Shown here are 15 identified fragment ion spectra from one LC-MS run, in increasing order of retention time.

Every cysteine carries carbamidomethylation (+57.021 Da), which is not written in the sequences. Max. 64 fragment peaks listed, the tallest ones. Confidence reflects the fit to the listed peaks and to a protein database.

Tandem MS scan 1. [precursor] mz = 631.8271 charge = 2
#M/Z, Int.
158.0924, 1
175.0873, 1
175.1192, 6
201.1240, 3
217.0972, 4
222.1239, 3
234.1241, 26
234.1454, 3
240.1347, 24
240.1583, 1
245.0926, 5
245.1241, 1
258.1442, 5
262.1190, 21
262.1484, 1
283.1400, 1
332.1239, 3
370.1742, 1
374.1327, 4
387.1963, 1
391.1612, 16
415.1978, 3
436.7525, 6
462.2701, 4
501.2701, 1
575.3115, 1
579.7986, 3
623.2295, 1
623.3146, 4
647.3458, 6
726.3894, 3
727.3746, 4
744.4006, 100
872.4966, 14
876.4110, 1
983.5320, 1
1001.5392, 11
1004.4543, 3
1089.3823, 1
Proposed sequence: NFEKPGQSISR
Probability correct: 99%
Identified fragments:
y1	175.12
y2	262.15
y4	462.27
y6	647.35
y7	744.40
y8	872.50
y8^2	436.75
y9	1001.54
y9^2	501.27
b2	262.12
b3	391.16
y1-17	158.09
y2-17	245.12
y7-18	726.39
y7-17	727.37
y9-18	983.53
b2-17	245.09
b3-17	374.13
a2	234.12
p-17^2	623.31
int SI	201.12
int EK-18	240.13
int EK	258.14
int PGQ	283.14
int PGQS	370.17

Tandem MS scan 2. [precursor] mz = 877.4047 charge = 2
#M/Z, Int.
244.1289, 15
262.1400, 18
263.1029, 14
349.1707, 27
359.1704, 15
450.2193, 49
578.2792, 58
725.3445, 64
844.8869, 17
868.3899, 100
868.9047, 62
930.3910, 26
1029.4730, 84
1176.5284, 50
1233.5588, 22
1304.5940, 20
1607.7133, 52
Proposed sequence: EGGDREAGSAVFGATSDK
Probability correct: 90%
Identified fragments:
y2	262.14
y3	349.17
y4	450.22
y6	578.28
y7	725.34
b10	930.39
b11	1029.47
b12	1176.53
b13	1233.56
b14	1304.59
b17	1607.71
y2-18	244.13
p-18^2	868.39
p-17^2	868.90

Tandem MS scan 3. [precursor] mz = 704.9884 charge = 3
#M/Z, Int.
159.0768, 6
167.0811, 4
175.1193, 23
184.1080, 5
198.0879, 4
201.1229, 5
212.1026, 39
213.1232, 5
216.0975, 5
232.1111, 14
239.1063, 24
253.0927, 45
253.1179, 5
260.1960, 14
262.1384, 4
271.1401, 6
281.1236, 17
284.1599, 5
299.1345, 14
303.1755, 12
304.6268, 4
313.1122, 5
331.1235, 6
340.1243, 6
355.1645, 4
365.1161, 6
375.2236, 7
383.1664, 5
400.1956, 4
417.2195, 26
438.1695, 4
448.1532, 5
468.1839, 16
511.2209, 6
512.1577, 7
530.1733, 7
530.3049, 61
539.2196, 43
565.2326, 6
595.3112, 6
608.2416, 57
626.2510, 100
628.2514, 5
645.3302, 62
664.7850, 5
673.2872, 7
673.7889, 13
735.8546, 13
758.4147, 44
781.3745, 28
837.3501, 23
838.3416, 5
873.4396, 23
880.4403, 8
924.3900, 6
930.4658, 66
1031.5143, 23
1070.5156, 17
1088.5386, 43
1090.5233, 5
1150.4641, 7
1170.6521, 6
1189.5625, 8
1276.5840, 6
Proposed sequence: HDSQASPNSTGTGDLDLNQR
Probability correct: 99%
Identified fragments:
y1	175.12
y2	303.18
y3	417.22
y4	530.30
y5	645.33
y6	758.41
y7	873.44
y8	930.47
y9	1031.51
y10	1088.54
b2	253.09
b3	340.12
b4	468.18
b5	539.22
b6	626.25
b8	837.35
b9	924.39
y3-17	400.20
y10-18	1070.52
b6-18	608.24
b6-18^2	304.63
int AS	159.08
int PN-28	184.11
int SQ-18	198.09
int PN	212.10
int SQ	216.10
int SPN-18	281.12
int SPN	299.13
int DSQ-18	313.11
int DSQ	331.12

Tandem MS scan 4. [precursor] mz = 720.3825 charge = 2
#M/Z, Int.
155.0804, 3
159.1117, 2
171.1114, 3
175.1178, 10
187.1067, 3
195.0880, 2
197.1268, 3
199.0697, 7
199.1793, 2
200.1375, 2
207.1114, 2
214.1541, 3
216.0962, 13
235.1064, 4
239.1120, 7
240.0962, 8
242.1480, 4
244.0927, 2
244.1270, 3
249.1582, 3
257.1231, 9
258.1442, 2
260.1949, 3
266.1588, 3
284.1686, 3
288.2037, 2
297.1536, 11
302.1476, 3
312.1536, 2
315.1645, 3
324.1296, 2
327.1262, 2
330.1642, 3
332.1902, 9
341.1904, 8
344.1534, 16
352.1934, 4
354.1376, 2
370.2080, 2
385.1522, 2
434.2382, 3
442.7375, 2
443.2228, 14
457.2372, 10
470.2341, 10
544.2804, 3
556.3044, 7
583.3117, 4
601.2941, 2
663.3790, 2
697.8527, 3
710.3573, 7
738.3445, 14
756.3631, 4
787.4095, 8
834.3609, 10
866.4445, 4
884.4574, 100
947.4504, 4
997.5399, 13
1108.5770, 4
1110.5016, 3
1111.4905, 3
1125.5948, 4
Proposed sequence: VSQQLPGFIEGHK
Probability correct: 99%
Identified fragments:
y2	284.17
y3	341.19
y4	470.23
y5	583.31
y7	787.41
y8	884.46
y8^2	442.74
y9	997.54
y10	1125.59
b2	187.11
b3	315.16
b4	443.22
b5	556.30
y2-18	266.16
y8-18	866.44
y10-17	1108.58
b3-18	297.15
a2	159.11
int PG	155.08
int GH	195.09
int QL-28	214.15
int SQ	216.10
int QL	242.15
int QQ	257.12
int PGF	302.15
int EGH	324.13
int SQQ	344.15
int QQL	370.21
int SQQL	457.24
int PGFIEG	601.29

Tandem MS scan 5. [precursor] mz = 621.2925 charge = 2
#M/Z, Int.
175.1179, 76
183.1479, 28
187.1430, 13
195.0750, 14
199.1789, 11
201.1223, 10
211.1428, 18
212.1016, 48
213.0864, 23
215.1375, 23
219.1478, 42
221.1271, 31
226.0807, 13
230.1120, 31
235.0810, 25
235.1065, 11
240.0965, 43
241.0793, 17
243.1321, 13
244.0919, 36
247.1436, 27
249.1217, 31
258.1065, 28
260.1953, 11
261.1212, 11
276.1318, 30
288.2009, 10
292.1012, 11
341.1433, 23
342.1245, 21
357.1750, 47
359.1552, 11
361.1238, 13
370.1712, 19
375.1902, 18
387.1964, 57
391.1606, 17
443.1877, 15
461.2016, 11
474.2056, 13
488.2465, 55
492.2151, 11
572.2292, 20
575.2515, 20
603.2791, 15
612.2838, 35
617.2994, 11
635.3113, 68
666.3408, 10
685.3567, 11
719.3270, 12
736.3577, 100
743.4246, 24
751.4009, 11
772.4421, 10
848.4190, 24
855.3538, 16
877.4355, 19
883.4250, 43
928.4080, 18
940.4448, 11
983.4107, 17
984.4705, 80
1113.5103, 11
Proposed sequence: QETFTFTPDR
Probability correct: 99%
Identified fragments:
y1	175.12
y3	387.20
y4	488.25
y5	635.31
y6	736.36
y7	883.43
y8	984.47
y9	1113.51
b2	258.11
b3	359.16
y3-17	370.17
y5-18	617.30
y6-17	719.33
b2-18	240.10
b2-17	241.08
b3-18	341.14
b3-17	342.12
a2	230.11
p-18^2	612.28
int PD	213.09
int TF-28	221.13
int TF	249.12
int FTPD	461.20

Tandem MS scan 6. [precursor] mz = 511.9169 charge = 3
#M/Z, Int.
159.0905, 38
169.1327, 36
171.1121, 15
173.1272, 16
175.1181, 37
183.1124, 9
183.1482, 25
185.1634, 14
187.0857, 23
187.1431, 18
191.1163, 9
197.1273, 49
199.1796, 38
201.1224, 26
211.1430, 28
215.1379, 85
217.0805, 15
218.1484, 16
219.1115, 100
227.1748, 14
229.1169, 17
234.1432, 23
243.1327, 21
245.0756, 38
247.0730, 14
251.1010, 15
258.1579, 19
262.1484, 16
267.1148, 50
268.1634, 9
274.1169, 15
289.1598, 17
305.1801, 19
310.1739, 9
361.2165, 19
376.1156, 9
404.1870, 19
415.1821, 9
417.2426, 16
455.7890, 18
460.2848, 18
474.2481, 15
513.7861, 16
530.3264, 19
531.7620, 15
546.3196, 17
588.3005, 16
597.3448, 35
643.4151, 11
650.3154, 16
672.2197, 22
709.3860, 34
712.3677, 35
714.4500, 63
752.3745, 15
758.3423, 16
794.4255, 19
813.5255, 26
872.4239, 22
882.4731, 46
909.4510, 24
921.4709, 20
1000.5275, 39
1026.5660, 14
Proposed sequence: YMDELGIDHVVSR
Probability correct: 99%
Identified fragments:
y1	175.12
y2	262.15
y3	361.22
y4	460.28
y5	597.34
y6	712.37
y8	882.47
a2	267.11

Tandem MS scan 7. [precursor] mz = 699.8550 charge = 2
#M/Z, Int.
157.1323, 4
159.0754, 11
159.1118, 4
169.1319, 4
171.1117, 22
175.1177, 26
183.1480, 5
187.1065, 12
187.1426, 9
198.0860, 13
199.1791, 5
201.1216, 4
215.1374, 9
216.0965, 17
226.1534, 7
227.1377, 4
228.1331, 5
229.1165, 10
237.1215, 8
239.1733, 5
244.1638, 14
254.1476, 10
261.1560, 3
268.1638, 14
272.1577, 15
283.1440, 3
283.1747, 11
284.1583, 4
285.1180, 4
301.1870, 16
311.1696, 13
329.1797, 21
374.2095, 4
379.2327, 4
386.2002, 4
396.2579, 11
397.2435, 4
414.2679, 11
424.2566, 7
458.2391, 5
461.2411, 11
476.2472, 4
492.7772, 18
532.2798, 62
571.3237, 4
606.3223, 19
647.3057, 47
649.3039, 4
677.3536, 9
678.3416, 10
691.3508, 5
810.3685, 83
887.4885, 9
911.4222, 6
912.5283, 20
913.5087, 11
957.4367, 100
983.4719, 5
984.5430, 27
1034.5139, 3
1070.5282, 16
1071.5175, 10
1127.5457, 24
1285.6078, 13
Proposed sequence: IGTGLFYDASAQR
Probability correct: 99%
Identified fragments:
y1	175.12
y3	374.21
y4	461.24
y5	532.28
y6	647.31
y7	810.37
y8	957.44
y9	1070.53
y10	1127.55
y12	1285.61
b2	171.11
b3	272.16
b4	329.18
b3-18	254.15
b4-18	311.17
b5-18	424.26
b6-18	571.32
a3	244.16
a4	301.19
int GT	159.08
int GTG-18	198.09
int GTG	216.10
int LF	261.16

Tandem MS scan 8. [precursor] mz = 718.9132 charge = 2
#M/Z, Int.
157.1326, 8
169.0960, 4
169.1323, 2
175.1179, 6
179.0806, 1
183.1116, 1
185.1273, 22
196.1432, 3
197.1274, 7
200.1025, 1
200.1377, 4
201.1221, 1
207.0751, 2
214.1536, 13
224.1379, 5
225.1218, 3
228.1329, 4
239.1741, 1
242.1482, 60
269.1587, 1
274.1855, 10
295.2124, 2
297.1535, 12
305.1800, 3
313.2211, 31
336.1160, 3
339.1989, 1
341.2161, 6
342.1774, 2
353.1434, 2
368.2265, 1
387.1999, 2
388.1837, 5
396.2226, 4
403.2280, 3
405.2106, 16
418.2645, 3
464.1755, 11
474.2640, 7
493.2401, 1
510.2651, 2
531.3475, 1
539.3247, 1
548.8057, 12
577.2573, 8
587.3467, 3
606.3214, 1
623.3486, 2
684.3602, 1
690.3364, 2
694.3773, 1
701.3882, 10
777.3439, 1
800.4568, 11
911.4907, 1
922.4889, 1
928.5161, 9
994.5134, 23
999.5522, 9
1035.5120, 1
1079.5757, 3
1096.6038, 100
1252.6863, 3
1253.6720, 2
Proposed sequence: LAGVPAQVNIAEVR
Probability correct: 99%
Identified fragments:
y1	175.12
y2	274.19
y3	403.23
y4	474.26
y5	587.35
y6	701.39
y7	800.46
y8	928.52
y9	999.55
y10	1096.60
y10^2	548.81
y12	1252.69
b2	185.13
b3	242.15
b4	341.22
y6-17	684.36
y8-17	911.49
y10-17	1079.58
b3-18	224.14
a2	157.13
a3	214.15
a4	313.22
int PA	169.10
int VP-28	169.13
int VP	197.13
int AQ	200.10
int QV-28	200.14
int QV	228.13
int PAQ	297.15
int QVN	342.18
int VPAQ	396.22
int PAQVN	510.27
int PAQVNI	623.35

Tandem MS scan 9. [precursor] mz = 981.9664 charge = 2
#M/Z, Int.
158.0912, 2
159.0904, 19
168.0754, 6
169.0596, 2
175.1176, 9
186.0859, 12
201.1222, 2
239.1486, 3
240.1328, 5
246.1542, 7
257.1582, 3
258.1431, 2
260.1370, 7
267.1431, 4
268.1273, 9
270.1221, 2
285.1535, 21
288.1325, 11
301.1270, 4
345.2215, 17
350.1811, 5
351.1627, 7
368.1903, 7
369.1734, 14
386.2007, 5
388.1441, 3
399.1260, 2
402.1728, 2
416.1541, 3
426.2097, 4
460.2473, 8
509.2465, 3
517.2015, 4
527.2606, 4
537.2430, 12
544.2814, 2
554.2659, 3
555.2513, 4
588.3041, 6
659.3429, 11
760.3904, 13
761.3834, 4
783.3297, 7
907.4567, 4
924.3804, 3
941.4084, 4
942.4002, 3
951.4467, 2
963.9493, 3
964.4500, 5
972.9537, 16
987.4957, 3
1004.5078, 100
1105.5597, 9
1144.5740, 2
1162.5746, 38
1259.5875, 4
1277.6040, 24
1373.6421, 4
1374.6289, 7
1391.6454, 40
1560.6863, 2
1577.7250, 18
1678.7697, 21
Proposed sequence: QGVTWNDGTPFTAQDVAR
Probability correct: 99%
Identified fragments:
y1	175.12
y2	246.15
y3	345.22
y4	460.25
y5	588.30
y6	659.34
y7	760.39
y8	907.46
y9	1004.51
y10	1105.56
y11	1162.57
y12	1277.60
y13	1391.65
y14	1577.73
y15	1678.77
b2	186.09
b3	285.15
b4	386.20
y10-18^2	544.28
y11-18	1144.57
y12-18	1259.59
y13-18	1373.64
y13-17	1374.63
y14-17	1560.69
b2-18	168.08
b2-17	169.06
b3-18	267.14
b3-17	268.13
b4-18	368.19
b4-17	369.17
b5-18	554.27
b5-17	555.25
b7-18	783.33
b9-18	941.41
a2	158.09
a3	257.16
p-18^2	972.95
int VT	201.12
int GVT-18	240.13
int GVT	258.14
int TW-28	260.14
int TW-18	270.12
int TW	288.13
int WN	301.13
int NDGT	388.14
int TWN	402.17
int WND	416.15
int TWND	517.20
immonium W	159.09

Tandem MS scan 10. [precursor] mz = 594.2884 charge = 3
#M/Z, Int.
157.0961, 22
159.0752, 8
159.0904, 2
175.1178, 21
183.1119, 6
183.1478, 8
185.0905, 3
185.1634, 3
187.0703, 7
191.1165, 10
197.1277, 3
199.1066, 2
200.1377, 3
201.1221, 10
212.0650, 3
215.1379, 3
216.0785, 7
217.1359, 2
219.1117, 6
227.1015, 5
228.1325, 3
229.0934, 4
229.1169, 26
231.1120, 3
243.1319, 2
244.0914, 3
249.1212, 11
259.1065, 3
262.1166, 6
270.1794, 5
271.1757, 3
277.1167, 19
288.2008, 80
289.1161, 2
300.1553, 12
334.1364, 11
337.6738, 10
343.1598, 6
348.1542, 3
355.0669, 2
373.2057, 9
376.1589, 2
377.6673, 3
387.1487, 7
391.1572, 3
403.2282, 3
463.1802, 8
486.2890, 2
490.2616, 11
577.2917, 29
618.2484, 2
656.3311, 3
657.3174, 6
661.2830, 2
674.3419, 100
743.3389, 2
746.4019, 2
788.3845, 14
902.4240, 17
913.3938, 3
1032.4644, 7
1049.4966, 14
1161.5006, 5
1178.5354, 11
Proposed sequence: GVIDAFEFNNPSSDLR
Probability correct: 99%
Identified fragments:
y1	175.12
y2	288.20
y3	403.23
y4	490.26
y5	577.29
y6	674.34
y6^2	337.67
y7	788.38
y8	902.42
y9	1049.50
y10	1178.54
b2	157.10
b3	270.18
y2-17	271.18
y6-18	656.33
y6-17	657.32
y9-17	1032.46
y10-17	1161.50
int DA-28	159.08
int PS	185.09
int DA	187.07
int AF-28	191.12
int ID-28	201.12
int AF	219.11
int NN	229.09
int ID	229.12
int FE-28	249.12
int FE-18	259.11
int FN	262.12
int FE	277.12
int IDA	300.16
int DAF	334.14
int AFE	348.15
int FNN	376.16
int PSSD	387.15
int EFN	391.16
int DAFE	463.18

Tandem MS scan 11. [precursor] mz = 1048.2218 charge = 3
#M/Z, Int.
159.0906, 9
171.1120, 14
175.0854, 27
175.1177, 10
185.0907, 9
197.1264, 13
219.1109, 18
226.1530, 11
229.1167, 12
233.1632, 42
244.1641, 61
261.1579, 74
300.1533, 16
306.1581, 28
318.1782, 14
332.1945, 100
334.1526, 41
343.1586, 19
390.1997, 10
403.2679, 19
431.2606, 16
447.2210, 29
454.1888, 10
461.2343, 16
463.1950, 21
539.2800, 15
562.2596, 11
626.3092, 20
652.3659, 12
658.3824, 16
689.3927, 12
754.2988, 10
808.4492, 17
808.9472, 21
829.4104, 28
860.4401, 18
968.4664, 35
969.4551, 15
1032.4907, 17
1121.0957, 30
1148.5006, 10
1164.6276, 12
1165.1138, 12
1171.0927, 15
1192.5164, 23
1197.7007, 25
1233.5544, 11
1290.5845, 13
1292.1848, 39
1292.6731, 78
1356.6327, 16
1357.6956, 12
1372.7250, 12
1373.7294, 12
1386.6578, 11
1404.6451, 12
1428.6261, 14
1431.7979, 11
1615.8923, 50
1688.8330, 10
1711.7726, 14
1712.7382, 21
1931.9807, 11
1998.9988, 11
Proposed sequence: IFAVEPSASPVISGGDPSPHPIQGIGAGFIPK
Probability correct: 90%
Identified fragments:
y2	244.16
y7	689.39
y12	1197.70
y14	1431.80
y16	1615.89
y16^2	808.45
y20	1931.98
y23^2	1121.10
y24^2	1164.63
y27^2	1292.18
b2	261.16
b3	332.19
b4	431.26
b24^2	1171.09
y2-18	226.15
a2	233.16
a4	403.27
int AVE	300.15
int FAV	318.18
int PSAS	343.16
int FAVE	447.22
int PSASPV	539.28
y16^2 13C	808.95

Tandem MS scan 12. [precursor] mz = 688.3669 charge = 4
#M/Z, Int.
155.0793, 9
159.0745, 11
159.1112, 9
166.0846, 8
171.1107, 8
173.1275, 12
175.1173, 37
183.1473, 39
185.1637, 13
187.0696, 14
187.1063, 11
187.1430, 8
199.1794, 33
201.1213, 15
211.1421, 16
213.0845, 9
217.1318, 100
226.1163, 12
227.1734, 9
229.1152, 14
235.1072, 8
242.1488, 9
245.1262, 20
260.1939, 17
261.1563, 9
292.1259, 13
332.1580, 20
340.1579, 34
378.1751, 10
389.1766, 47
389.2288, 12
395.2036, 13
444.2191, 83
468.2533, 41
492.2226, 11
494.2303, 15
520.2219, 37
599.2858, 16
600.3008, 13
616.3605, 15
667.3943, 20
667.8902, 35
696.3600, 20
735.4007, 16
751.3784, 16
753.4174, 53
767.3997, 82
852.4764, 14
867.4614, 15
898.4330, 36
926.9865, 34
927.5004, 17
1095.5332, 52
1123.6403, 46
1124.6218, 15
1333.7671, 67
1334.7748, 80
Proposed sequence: ADIKPGNAMPFSGMPIGTIVHNIELK
Probability correct: 90%
Identified fragments:
y2	260.19
y5	616.36
y6	753.42
y7	852.48
y10	1123.64
y12	1333.77
y12^2	667.39
y17^2	926.99
b2	187.07
b7	696.36
b8	767.40
b9	898.43
y6-18	735.40
a2	159.07
int FSG	292.13
int PFS	332.16
int PGNA	340.16
int PFSG	389.18
int HNIE	494.23
y12 13C	1334.77

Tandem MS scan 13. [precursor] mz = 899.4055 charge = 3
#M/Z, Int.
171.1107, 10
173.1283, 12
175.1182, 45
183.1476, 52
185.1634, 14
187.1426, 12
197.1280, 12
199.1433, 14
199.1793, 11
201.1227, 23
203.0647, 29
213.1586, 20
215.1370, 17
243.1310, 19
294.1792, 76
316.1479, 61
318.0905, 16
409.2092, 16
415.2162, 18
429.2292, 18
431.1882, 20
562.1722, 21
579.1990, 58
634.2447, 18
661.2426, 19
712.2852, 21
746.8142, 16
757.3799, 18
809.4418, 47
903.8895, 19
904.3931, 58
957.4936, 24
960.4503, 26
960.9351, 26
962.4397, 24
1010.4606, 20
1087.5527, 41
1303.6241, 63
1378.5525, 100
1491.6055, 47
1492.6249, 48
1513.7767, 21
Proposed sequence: SDDNFVVLSDILGDEDHLGDMDFK
Probability correct: 90%
Identified fragments:
y2	294.18
y3	409.21
y6	712.29
y8	962.44
y12	1378.55
y13	1491.61
y16^2	903.89
b2	203.06
b3	318.09
b5	579.20
b5-17	562.17
b6-17	661.24
int LSD	316.15
int VLSD	415.22
int LSDI	429.23

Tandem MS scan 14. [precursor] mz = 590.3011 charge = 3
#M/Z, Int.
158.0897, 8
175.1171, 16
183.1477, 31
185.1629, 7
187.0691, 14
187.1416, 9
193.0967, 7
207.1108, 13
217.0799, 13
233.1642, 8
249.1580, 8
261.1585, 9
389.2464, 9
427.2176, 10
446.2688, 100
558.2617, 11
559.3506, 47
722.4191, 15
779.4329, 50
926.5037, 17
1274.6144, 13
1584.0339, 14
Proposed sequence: ADVPLSEMFGYIGTLR
Probability correct: 99%
Identified fragments:
y1	175.12
y3	389.25
y4	446.27
y5	559.35
y6	722.42
y7	779.43
y8	926.50
b2	187.07
y1-17	158.09
int SE	217.08
int PLSE	427.22

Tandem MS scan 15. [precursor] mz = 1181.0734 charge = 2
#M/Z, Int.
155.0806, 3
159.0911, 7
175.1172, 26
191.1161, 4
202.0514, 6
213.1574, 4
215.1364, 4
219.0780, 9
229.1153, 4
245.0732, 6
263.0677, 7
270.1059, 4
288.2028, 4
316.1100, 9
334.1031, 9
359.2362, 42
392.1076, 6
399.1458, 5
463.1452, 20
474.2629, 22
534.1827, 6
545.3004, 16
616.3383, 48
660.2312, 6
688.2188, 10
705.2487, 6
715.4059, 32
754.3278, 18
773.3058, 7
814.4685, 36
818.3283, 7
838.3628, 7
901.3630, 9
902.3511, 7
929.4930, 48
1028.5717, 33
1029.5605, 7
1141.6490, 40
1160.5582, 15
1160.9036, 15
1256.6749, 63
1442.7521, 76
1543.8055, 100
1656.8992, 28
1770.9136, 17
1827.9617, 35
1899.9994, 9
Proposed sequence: AM(ox)DEAGNLTWDLVDVVAADAIR
Probability correct: 99%
Identified fragments:
y1	175.12
y2	288.20
y3	359.24
y4	474.26
y5	545.30
y6	616.34
y7	715.41
y8	814.47
y9	929.49
y10	1028.57
y11	1141.65
y12	1256.67
y13	1442.75
y14	1543.81
y15	1656.90
y16	1770.91
y17	1827.96
b2	219.08
b3	334.10
b4	463.15
b5	534.18
b7	705.25
b8	818.33
b2-64	155.08
b3-64	270.11
b4-64	399.15
b7-17	688.22
b8-64	754.33
b9-18	901.36
b9-17	902.35
int LV	213.16
int LT	215.14
int DL	229.12
int DE	245.07
int M(ox)D	263.07
int DEA	316.11
int M(ox)DE	392.11
immonium W	159.09

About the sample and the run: The proteins had been digested by trypsin. Instrument of acquisition: Q Exactive.